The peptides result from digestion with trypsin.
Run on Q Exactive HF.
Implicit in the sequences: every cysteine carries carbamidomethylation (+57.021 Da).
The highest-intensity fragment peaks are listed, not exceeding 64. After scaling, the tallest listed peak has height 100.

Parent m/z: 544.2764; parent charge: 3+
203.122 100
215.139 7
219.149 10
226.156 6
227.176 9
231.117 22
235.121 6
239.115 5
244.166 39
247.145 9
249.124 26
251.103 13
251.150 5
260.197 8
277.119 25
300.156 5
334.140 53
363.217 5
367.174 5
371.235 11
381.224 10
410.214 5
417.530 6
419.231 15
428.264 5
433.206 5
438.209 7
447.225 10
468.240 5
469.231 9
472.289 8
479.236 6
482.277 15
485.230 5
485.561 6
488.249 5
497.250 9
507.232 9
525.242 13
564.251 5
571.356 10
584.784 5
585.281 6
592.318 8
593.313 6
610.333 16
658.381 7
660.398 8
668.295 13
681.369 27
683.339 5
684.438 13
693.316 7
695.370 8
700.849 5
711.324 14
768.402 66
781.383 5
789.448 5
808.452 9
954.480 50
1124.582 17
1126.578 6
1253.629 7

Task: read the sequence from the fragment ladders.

From precursor m/z 544.2764 and charge 3+, the neutral mass comes to 1629.807 Da.

y-ion series, C-terminus onward, starting at 19.018 (water plus a proton):
y2 244.166: +225.148 = a gap that could be K + P
y3 381.224: +137.058 = H
y4 482.277: +101.053 = T
y5 610.333: +128.056 = Q
y6 681.369: +71.036 = A
y7 768.402: +87.033 = S
y8 954.480: +186.078 = W
y10 1124.582: +170.102 = a gap that could be A + V, or G + L/I
y11 1253.629: +129.047 = E
End of the y ladder to MH+: 377.19 = a stretch of undetermined residues

b series, reading in from the N-terminus, initial value a proton (1.007):
b2 231.117: +230.110 = a gap that could be E + T, or M + V
b4 507.232: +276.115 = a gap that could be E + F
b5 564.251: +57.019 = G

Joining the ladders at b 231.117 and y 1253.629: 147.08 = F
Joining the ladders at b 564.251 and y 954.480: 113.09 = L/I

These singly charged ions give only part of the sequence: <230.110>FEGLWSAQTH<225.148>. Each L may be isoleucine.

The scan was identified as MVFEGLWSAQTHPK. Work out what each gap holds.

230.110 Da is MV, whose residues add up to 230.109.
225.148 Da is PK, whose residues add up to 225.148.
The whole peptide comes to 1629.797 Da, against 1629.807 measured.

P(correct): 0.99
Peaks accounted for: 244.166 [y(2)] | 381.224 [y(3)] | 482.277 [y(4)] | 610.333 [y(5)] | 681.369 [y(6)] | 768.402 [y(7)] | 954.480 [y(8)] | 1124.582 [y(10)] | 1253.629 [y(11)] | 700.849 [y(12)++] | 231.117 [b(2)] | 507.232 [b(4)] | 564.251 [b(5)] | 226.156 [y(2)-H2O] | 363.217 [y(3)-H2O] | 592.318 [y(5)-H2O] | 593.313 [y(5)-NH3] | 469.231 [y(8)-NH3++] | 203.122 [a(2)] | 479.236 [a(4)] | 219.149 [internal-VF-CO] | 235.121 [internal-HP] | 239.115 [internal-TH] | 247.145 [internal-VF] | 249.124 [internal-FE-CO] | 277.119 [internal-FE] | 300.156 [internal-EGL] | 334.140 [internal-FEG] | 367.174 [internal-QTH] | 433.206 [internal-VFEG] | 438.209 [internal-AQTH] | 447.225 [internal-FEGL]